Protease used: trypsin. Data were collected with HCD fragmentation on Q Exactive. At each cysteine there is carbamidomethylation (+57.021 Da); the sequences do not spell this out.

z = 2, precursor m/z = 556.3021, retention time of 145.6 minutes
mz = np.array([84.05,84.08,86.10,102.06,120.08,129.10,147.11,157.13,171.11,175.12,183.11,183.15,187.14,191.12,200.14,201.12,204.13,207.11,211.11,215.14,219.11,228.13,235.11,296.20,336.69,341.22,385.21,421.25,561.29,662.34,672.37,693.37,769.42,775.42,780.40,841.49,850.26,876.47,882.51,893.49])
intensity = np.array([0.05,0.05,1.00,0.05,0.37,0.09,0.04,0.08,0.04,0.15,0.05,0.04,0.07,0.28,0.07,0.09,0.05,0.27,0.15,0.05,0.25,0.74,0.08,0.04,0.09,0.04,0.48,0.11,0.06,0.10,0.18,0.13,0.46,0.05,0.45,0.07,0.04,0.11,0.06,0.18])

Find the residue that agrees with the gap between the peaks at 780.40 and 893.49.
They sit 113.09 apart, and that matches leucine or isoleucine (L/I) (residue mass 113.08).

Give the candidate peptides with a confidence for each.
- AFISGQSVFR | 0.99

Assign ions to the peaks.
- 175.12: y1
- 693.37: y6
- 780.40: y7
- 893.49: y8
- 219.11: b2
- 191.12: a2
- 183.11: internal-IS-H2O
- 201.12: internal-IS
- 84.05: imm. Q-NH3
- 86.10: imm. L/I
- 120.08: imm. F